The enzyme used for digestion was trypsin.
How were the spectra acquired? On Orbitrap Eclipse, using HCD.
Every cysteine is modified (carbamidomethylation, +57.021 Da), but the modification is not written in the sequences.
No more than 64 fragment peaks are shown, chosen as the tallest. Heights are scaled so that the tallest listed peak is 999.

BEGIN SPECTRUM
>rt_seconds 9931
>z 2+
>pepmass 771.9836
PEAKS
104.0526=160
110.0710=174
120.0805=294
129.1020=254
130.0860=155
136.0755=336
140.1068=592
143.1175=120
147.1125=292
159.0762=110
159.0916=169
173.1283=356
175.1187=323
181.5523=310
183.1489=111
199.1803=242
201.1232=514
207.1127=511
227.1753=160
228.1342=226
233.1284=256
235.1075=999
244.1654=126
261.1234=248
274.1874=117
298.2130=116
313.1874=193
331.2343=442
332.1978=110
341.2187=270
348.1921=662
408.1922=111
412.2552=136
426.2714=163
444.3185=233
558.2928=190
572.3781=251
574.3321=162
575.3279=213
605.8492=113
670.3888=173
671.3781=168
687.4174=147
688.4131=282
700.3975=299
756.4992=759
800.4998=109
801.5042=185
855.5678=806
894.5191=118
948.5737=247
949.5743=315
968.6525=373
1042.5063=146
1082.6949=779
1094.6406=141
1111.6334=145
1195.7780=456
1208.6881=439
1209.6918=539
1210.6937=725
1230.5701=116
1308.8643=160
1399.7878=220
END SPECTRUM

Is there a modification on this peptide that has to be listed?
Yes, the following: propionylation on K8 and propionylation on K11.

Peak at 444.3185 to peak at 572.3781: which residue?
A difference of 128.0596 is observed; it matches glutamine (Q), residue mass 128.0586.

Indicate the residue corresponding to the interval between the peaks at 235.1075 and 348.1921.
The peaks are 113.0846 apart, matching leucine or isoleucine (L/I) with residue mass 113.0841.

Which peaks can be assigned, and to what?
129.10	y1-H2O
130.09	y1-NH3
136.08	immonium Y
147.11	y1
199.18	int. IL-CO
207.11	a2
227.18	int. IL
228.13	int. LN
235.11	b2
298.21	int. IK[+56.0262]
313.19	int. K[+56.0262]Q
331.23	y2
341.22	int. ILN
348.19	b3
412.26	int. VK[+56.0262]Q
426.27	int. K[+56.0262]QI
444.32	y3
558.29	b5-NH3
572.38	y4
670.39	b6-H2O
671.38	b6-NH3
756.50	y5
855.57	y6
968.65	y7
1082.69	y8
1195.78	y9
1308.86	y10

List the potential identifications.
AYILNLVK[+56.0262]QIK[+56.0262]K (confidence 0.90)

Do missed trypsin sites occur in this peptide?
None.

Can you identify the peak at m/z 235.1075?
Assignment for m/z 235.1075: b2, i.e. the first 2 residues (AY), charge 1+.